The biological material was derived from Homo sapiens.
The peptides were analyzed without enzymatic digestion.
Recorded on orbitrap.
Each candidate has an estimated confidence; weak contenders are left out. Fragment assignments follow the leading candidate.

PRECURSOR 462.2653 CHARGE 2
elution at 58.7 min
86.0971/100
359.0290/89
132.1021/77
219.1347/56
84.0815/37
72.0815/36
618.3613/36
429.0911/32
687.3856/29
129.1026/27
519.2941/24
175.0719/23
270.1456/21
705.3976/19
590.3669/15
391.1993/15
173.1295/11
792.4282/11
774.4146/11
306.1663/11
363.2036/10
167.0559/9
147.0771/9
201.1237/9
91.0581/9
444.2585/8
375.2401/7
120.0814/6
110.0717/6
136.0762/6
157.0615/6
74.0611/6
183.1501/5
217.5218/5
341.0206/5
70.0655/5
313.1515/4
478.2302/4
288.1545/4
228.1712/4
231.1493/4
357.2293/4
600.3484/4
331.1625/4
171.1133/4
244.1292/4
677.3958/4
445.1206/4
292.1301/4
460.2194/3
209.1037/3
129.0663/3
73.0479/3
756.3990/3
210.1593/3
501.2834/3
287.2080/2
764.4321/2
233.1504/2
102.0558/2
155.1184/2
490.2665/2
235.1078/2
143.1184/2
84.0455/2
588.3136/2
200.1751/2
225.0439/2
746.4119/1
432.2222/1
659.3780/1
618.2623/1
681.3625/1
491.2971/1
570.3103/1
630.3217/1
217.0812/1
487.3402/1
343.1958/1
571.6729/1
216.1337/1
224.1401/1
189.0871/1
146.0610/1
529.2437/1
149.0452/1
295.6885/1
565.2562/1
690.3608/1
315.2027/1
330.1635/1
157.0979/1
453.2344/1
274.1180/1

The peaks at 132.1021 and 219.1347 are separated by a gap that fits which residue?
Gap: 87.0326 | Match: serine (S) | Residue mass: 87.0320

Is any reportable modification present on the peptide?
Nope.

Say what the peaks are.
132.1021: y1 +L; 219.1347: y2 +S; 306.1663: y3 +S; 228.1712: b2 +KV; 375.2401: b3 +F; 519.2941: b5 +SG; 618.3613: b6 +V; 705.3976: b7 +S; 792.4282: b8 +S; 201.1237: y2-H2O; 288.1545: y3-H2O; 210.1593: b2-H2O; 357.2293: b3-H2O; 444.2585: b4-H2O; 501.2834: b5-H2O; 600.3484: b6-H2O; 687.3856: b7-H2O; 774.4146: b8-H2O; 200.1751: a2; 491.2971: a5; 590.3669: a6; 677.3958: a7; 764.4321: a8; 129.1026: internal-GV-CO; 147.0771: internal-SS-CO; 157.0615: internal-SS-H2O; 157.0979: internal-GV; 175.0719: internal-SS; 235.1078: internal-FS; 244.1292: internal-SGV; 274.1180: internal-FSG-H2O; 292.1301: internal-FSG; 331.1625: internal-SGVS; 391.1993: internal-VFSG; 72.0815: Imm-V; 84.0815: Imm-K-NH3; 86.0971: Imm-L/I; 120.0814: Imm-F

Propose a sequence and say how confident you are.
{"KVFSGVSSL": "99%"}

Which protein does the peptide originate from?
Zinc finger protein 891 (ZNF891, A8MT65), residues 467 to 475.

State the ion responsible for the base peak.
At m/z 86.0971 the ion is Imm-L/I, which denotes the immonium ion of leucine or isoleucine.

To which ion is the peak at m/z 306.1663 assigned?
m/z: 306.1663 | Ion: y3 | Description: the last 3 residues (SSL), charge 1+